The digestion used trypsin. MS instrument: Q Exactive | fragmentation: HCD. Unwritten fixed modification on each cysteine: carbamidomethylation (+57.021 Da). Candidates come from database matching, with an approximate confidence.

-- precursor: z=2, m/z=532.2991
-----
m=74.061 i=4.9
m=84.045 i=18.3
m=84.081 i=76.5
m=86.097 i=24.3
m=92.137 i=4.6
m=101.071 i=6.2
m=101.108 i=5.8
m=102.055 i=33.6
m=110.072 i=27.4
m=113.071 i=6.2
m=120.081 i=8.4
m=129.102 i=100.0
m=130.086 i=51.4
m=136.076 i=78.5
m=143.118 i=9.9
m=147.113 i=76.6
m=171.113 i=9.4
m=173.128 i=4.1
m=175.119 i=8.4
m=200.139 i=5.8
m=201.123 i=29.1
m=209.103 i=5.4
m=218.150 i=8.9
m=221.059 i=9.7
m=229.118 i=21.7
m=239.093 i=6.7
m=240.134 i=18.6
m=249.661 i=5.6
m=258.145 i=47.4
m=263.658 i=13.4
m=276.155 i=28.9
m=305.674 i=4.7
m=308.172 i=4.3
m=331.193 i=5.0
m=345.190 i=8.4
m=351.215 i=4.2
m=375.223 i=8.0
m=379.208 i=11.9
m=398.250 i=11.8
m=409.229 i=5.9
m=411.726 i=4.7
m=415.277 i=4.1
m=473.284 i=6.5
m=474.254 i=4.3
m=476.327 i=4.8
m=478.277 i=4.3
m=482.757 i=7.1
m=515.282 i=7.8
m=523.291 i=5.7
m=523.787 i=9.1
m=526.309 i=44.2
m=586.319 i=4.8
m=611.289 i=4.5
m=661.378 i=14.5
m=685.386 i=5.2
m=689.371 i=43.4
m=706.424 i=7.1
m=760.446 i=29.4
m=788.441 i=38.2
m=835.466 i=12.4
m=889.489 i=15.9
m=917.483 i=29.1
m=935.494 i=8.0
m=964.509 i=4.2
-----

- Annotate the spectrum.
  y1-18 = 129.10, imm Y = 136.08, y1 = 147.11, imm K-17 = 84.08, y1-17 = 130.09, y2-18 = 258.15, b4 = 526.31, b5 = 689.37, b6 = 788.44, imm E = 102.06, a6 = 760.45, b7 = 917.48, int(VE-28) = 201.12, y2 = 276.16, imm L/I = 86.10, int(VE) = 229.12, imm E-18 = 84.05, a7 = 889.49, a5 = 661.38, b4^2 = 263.66, b3 = 398.25, parent-17^2 = 523.79, b5^2 = 345.19, y3 = 375.22, imm Q = 101.07, imm K = 101.11, parent-18^2 = 523.29

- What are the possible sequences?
  RLQQYVEK (99%)

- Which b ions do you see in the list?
  b3, b4, b5, b6 and b7.

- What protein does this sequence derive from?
  DUF1911 domain-containing protein (Cthe_2010, A3DGZ5, Acetivibrio thermocellus), residues 183 to 190.